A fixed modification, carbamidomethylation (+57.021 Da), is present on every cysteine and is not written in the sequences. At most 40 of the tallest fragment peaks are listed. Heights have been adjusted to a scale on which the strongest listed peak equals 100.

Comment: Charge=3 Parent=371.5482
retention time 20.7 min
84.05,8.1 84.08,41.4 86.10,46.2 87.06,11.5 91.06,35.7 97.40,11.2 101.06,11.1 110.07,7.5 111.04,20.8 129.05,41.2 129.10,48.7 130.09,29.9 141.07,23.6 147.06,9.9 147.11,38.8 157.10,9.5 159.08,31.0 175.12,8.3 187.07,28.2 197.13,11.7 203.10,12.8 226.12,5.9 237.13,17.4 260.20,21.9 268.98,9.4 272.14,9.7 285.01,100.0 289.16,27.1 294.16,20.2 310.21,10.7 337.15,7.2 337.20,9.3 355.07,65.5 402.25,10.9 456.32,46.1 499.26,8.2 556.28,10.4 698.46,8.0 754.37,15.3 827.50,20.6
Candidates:
1. VGEENKPVLK [high, 99%]
PTMs: none | Elemental formula: C49H85N13O16 | Monoisotopic mass: 1111.6237 Da | Backbone bonds with an ion: 7 of 9 | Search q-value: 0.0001 | Residues the ladder does not order: V1-G2, N5-K6
Peak identities: 147.11: y1+ +K, 260.20: y2+ +L, 456.32: y4+ +PV, 698.46: y6+ +NK, 827.50: y7+ +E, 157.10: b2+ +VG, 754.37: b7+, 130.09: y1-NH3+, 129.10: a2+, 310.21: internal-PVL, 84.05: immonium E-H2O, 84.08: immonium K-NH3, 86.10: immonium L/I, 87.06: immonium N

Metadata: The biological material was derived from Schistosoma mansoni. The study maps the proteins of the esophagus and gut of adult Schistosoma mansoni to find vaccine candidates targeted by protective immunity. Dissected esophageal fragments and male heads were compared by shotgun proteomics with the posterior third of the male body, used as a reference proteome for relative quantification. Recorded for this sample: material: esophageal fragment; time: adult, 45 days after mouse infection. Protease for the digest: trypsin.